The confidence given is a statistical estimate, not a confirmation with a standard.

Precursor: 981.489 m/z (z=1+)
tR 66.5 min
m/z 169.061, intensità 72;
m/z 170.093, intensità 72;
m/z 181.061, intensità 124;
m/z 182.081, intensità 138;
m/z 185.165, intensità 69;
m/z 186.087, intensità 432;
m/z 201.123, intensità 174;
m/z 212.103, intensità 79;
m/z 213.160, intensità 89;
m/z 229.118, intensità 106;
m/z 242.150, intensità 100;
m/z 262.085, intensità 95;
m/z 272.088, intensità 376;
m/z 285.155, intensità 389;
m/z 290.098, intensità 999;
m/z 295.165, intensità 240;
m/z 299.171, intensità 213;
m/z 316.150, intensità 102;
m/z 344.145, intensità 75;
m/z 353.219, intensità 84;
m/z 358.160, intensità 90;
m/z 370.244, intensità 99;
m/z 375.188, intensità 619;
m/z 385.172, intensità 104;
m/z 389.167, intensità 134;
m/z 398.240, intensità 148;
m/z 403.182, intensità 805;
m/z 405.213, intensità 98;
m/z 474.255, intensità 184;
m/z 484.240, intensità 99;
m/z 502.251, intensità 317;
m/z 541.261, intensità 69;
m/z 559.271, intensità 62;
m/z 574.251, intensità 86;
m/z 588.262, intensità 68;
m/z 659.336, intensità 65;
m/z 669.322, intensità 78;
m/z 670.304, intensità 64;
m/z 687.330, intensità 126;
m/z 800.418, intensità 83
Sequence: SSDIVGQLY
Certainty: 99%
PTMs: none
Elemental formula: C43H68N10O16
Share of listed intensity explained: 80%
Backbone bonds with an ion: 6 of 8
Measured neutral mass: 980.482 Da
Identified fragments: b3 290.098; b4 403.182; a4 375.188; int GQ 186.087; int VGQ 285.155; b5 502.251; y2 295.165; int GQL 299.171; a5 474.255; int DI-CO 201.123; int IVGQ 398.240; y1 182.081; b7 687.330; int DI 229.118; b4-H2O 385.172; int SDI 316.150; int QL 242.150; b5-H2O 484.240; y3-H2O 405.213; int IV 213.160; b8 800.418; b7-H2O 669.322; b6-H2O 541.261; int IV-CO 185.165; a7 659.336; b7-NH3 670.304; b6 559.271

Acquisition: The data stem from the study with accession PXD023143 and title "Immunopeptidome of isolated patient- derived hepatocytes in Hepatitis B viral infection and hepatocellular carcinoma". The sample analysed here came from Homo sapiens. Enzyme: none (no digestion step). The instrument was Orbitrap Fusion Lumos, and the fragmentation method was HCD.